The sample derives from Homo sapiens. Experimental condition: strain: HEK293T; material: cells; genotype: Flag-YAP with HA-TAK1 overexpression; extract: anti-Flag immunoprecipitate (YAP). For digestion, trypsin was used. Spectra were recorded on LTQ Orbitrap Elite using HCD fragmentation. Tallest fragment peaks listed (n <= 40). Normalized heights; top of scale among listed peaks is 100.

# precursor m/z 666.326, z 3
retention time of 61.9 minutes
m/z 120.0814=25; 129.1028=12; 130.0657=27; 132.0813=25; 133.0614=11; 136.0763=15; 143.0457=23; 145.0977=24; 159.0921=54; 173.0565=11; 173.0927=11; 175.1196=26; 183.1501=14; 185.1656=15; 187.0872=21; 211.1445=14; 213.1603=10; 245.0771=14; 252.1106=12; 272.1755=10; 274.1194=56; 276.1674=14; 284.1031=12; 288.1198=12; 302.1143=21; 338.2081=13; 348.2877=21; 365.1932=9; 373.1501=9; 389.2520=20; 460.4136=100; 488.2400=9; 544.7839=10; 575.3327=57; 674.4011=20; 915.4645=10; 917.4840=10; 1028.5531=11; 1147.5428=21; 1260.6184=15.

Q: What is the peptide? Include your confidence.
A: DWALNHLDDNEVWITR
Assignment confidence: firm

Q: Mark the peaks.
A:
immonium W	159.09
y1	175.12
int NH	252.11
a2	274.12
y2	276.17
b2-H2O	284.10
b2	302.11
int LNH	365.19
b3	373.15
y3	389.25
y4	575.33
y5	674.40
y7	917.48
y9	1147.54
y10	1260.62